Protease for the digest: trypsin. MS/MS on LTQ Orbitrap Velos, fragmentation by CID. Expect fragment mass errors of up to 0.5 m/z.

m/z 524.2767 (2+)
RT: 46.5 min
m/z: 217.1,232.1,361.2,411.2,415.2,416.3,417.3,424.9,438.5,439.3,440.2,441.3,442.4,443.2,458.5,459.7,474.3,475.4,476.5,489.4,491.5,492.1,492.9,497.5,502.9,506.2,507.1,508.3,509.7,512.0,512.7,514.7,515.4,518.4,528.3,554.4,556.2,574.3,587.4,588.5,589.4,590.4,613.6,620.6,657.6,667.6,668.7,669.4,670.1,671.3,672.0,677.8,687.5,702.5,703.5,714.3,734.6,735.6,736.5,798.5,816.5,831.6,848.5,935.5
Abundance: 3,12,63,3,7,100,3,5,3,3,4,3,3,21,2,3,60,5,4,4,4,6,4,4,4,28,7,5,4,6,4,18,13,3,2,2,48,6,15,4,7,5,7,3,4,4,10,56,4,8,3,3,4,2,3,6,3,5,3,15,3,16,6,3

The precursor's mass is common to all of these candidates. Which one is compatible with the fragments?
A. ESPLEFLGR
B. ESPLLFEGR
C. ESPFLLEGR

Option C.

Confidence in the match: very high
Assignments: 232.1 [y2], 361.2 [y3], 474.3 [y4], 587.4 [y5], 831.6 [y7], 416.3 [y7++], 217.1 [b2], 574.3 [b5], 687.5 [b6], 816.5 [b7], 443.2 [b4-H2O], 556.2 [b5-H2O], 669.4 [b6-H2O], 798.5 [b7-H2O], 515.4 [precursor-H2O++], 475.4 [y4 isotope], 588.5 [y5 isotope]